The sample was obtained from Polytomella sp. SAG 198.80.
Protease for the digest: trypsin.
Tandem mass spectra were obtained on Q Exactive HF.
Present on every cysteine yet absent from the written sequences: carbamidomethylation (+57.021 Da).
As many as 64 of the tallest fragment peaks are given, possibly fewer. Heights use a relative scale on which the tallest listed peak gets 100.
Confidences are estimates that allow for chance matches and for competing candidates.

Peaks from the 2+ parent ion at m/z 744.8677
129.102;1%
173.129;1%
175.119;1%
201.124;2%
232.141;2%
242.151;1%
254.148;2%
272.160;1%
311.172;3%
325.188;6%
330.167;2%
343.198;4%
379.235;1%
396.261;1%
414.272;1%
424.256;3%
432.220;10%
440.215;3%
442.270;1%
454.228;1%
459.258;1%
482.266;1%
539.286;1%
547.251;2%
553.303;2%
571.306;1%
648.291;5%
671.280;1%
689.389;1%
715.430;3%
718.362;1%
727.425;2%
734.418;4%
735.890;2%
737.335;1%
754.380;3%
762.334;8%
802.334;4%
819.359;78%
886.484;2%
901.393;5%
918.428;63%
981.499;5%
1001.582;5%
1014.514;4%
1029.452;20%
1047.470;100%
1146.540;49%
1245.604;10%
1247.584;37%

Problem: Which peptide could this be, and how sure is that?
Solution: AGITVEVGNTDAEGR (99%)

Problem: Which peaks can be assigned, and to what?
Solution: y1 175.119 | y2 232.141 | y4 432.220 | y5 547.251 | y6 648.291 | y7 762.334 | y8 819.359 | y9 918.428 | y10 1047.470 | y11 1146.540 | y12 1247.584 | b3 242.151 | b4 343.198 | b5 442.270 | b6 571.306 | y8-NH3 802.334 | y9-NH3 901.393 | y10-H2O 1029.452 | b4-H2O 325.188 | b5-H2O 424.256 | b6-H2O 553.303 | a5 414.272 | internal-TV-CO 173.129 | internal-TV 201.124 | internal-GIT-H2O 254.148 | internal-GIT 272.160 | internal-TVE 330.167

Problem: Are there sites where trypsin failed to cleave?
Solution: There are none.

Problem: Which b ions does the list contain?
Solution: b3, b4, b5 and b6.